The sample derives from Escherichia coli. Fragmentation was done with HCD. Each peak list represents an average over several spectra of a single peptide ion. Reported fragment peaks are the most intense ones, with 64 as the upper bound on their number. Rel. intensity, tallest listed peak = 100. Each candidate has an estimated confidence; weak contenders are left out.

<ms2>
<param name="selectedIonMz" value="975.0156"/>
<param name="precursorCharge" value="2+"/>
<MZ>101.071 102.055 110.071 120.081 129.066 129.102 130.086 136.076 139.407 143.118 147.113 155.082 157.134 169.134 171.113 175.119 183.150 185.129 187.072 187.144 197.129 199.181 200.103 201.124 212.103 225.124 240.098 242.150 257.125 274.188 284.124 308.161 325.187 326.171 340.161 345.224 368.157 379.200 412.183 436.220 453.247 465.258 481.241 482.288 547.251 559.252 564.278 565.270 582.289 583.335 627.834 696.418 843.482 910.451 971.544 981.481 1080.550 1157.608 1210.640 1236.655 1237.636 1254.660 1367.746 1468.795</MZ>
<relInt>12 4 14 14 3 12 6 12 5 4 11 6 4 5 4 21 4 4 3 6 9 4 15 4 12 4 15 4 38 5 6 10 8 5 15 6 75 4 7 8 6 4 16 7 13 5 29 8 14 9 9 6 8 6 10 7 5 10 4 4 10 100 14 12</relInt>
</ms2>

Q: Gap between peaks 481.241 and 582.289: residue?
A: The observed gap, 101.048, agrees with the residue mass of threonine (T), 101.048.

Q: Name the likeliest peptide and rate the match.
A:
#1 Q[Gln->pyro-Glu]GAQLTLPGEQFLTHAVR (confidence 99%)

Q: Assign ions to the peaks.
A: 101.071 [immonium Q]; 102.055 [immonium E]; 110.071 [immonium H]; 120.081 [immonium F]; 129.066 [internal-GA]; 143.118 [internal-AV-CO]; 155.082 [internal-PG]; 171.113 [internal-AV]; 175.119 [y1]; 187.072 [internal-GE]; 200.103 [internal-AQ]; 212.103 [a3]; 240.098 [b3]; 242.150 [internal-QL]; 257.125 [internal-GAQ]; 274.188 [y2]; 284.124 [internal-PGE]; 340.161 [a4]; 345.224 [y3]; 368.157 [b4]; 412.183 [internal-PGEQ]; 453.247 [a5]; 465.258 [y4-NH3]; 481.241 [b5]; 482.288 [y4]; 559.252 [internal-PGEQF]; 564.278 [b6-H2O]; 582.289 [b6]; 583.335 [y5]; 627.834 [y11++]; 696.418 [y6]; 843.482 [y7]; 971.544 [y8]; 1157.608 [y10]; 1236.655 [y11-H2O]; 1237.636 [y11-NH3]; 1254.660 [y11]; 1367.746 [y12]; 1468.795 [y13]

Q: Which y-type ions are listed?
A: y1, y2, y3, y4, y5, y6, y7, y8, y10, y11, y12 and y13.

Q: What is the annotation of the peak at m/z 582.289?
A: The signal at m/z 582.289 corresponds to b6, namely the first 6 residues (QGAQLT), charge 1+.